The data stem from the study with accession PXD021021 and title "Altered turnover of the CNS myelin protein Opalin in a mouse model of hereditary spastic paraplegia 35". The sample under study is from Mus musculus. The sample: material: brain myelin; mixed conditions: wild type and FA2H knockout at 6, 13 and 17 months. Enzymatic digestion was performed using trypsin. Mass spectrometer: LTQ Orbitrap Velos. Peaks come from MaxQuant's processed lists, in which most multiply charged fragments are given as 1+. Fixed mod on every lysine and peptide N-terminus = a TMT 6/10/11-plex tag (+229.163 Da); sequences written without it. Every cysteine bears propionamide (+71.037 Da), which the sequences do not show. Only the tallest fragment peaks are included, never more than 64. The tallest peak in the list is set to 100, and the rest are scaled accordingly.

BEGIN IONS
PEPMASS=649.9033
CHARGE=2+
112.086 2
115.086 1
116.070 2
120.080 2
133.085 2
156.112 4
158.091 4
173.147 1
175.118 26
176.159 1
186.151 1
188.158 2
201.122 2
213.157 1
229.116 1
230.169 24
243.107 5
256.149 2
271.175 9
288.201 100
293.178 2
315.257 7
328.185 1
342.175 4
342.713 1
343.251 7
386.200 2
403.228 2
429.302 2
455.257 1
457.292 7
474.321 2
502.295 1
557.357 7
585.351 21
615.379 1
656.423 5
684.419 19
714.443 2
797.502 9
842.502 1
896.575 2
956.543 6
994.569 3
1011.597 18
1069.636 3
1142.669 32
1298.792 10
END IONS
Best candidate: LNQVIVDIR
Match probability: 0.99
Modified residues: only the fixed ones
Calculated monoisotopic mass: 1297.7921 Da
Mass error: -0.0 ppm
Matched intensity: 84%
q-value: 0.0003
Source protein: Anillin (Anln, Q8K298)
Protein positions: 1099-1107
Observed mass: 1297.792 Da
Order taken from the database: none
Identified fragments:
  288.201 y2
  175.118 y1
  230.169 intact tag
  585.351 b3
  684.419 b4
  1011.597 b7
  1298.792 prec
  797.502 b5
  271.175 y2-NH3
  343.251 b1
  457.292 b2
  315.257 a1
  557.357 a3
  956.543 y8
  656.423 a4
  243.107 int NQ
  158.091 y1-NH3
  342.175 int NQV
  994.569 b7-NH3
  896.575 b6
  201.122 int DI-CO
  429.302 a2
  403.228 y3
  112.086 imm R-NH3
  386.200 y3-NH3
  714.443 y6
  615.379 y5
  229.116 int DI
  502.295 y4
  213.157 int VI
  842.502 y7
  328.185 int IVD
  455.257 int NQVI